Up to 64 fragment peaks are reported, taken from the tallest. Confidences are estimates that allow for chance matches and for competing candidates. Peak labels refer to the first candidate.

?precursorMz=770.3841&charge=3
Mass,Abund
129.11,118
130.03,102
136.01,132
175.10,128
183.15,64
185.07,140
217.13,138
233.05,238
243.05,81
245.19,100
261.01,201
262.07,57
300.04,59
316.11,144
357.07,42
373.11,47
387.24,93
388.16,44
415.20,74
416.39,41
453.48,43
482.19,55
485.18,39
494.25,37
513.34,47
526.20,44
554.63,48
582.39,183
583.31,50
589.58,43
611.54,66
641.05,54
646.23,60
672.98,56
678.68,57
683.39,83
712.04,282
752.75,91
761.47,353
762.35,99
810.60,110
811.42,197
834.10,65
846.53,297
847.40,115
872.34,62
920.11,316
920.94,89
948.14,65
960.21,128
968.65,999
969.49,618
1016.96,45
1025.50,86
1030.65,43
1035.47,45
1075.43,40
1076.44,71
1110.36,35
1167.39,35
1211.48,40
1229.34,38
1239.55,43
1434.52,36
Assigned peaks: {"136.01": "imm Y", "175.10": "y1", "233.05": "a2", "243.05": "b2-H2O", "261.01": "b2", "485.18": "y4-NH3", "582.39": "y9++", "646.23": "y17+++", "683.39": "y11++", "712.04": "y12++", "752.75": "y13-H2O++ or y13-NH3++", "761.47": "y13++", "846.53": "y15++", "920.11": "y16++", "968.65": "y17++", "1025.50": "y18++", "1035.47": "y8"}
Rank 1: EMIPFAVVGSDQEYQINGRR
Posterior probability: 99%
Modified residues: none
Molecular formula: C100H157N29O32S
Intensity explained: 49%
Cleavages seen: 10 of 19

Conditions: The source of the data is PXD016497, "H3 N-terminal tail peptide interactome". This sample is of Xenopus laevis origin. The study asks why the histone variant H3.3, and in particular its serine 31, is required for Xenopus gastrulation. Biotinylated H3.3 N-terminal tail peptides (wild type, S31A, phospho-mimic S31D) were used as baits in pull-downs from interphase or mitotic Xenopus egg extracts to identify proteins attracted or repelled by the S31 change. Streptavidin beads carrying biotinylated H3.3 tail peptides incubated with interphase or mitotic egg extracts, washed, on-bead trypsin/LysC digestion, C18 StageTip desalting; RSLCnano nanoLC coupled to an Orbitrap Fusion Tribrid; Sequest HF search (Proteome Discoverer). Sample details: material: egg extract; extract: biotinylated H3.3 N-terminal tail peptide pull-down, streptavidin beads. Enzyme used for proteolysis: trypsin. The fragments were produced by HCD. Fragment masses are of low resolution, good to about 0.5 m/z.